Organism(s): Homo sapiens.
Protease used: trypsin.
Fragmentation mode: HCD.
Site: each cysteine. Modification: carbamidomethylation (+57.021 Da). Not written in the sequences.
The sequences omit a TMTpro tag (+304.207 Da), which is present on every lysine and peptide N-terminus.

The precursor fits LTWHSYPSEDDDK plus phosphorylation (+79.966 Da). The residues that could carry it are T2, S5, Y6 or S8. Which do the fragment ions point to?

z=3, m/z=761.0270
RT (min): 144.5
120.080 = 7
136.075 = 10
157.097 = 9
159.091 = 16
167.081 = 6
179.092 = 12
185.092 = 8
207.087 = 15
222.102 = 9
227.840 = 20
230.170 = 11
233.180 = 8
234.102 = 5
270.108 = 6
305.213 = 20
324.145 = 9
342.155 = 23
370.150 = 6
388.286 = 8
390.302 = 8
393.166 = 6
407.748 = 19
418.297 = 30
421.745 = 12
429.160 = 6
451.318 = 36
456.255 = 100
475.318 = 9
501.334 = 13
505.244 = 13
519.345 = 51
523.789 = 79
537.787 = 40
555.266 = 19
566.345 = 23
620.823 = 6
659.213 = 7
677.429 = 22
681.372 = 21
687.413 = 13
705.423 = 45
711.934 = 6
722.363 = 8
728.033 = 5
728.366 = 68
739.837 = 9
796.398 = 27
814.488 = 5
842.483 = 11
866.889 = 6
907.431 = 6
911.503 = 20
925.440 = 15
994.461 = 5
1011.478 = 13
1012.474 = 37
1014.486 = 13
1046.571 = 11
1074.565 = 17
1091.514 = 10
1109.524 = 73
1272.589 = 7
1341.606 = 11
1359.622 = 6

S5 is the site: LTWHS[Phospho]YPSEDDDK. Fits S5, not Y6: b5 2+ at 505.244 and y8 at 1272.589. Evidence: b4 2+ at 421.745, b2 at 519.345 and b3 at 705.423. Fits S5. Does not fit T2. The ion evidence from y7 2+ at 555.266, y6 at 1012.474 and y7 at 1109.524 matches a modified S5 and not a modification on S8.

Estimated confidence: secure, 99%
Fragment annotation: b5-H3PO4 2+ at 456.255 | y7 at 1109.524 | precursor-H3PO4 3+ at 728.366 | b2 at 519.345 | b3 at 705.423 | b6-H3PO4 2+ at 537.787 | y6 at 1012.474 | y1 at 451.318 | b1 at 418.297 | y4 at 796.398 | y2 at 566.345 | a3 at 677.429 | y3 at 681.372 | tag ion at 305.213 | b5-H3PO4 at 911.503 | y7 2+ at 555.266 | b6-H3PO4 at 1074.565 | imm(W) at 159.091 | y5 at 925.440 | b2-H2O at 501.334 | b3-H2O at 687.413 | b5 2+ at 505.244 | b4 2+ at 421.745 | b4 at 842.483 | y9-H3PO4 at 1341.606 | y7-H2O at 1091.514 | imm(Y) at 136.075 | int. WH at 324.145 | y10-H3PO4 2+ at 739.837 | int. PS-CO at 157.097 | a1 at 390.302 | int. PS at 185.092 | y8 at 1272.589 | int. PSEDDD at 659.213 | y5-H2O at 907.431 | int. PS-H2O at 167.081 | int. PSED at 429.160 | b12-H3PO4 2+ at 866.889 | y6-H2O at 994.461 | a4 at 814.488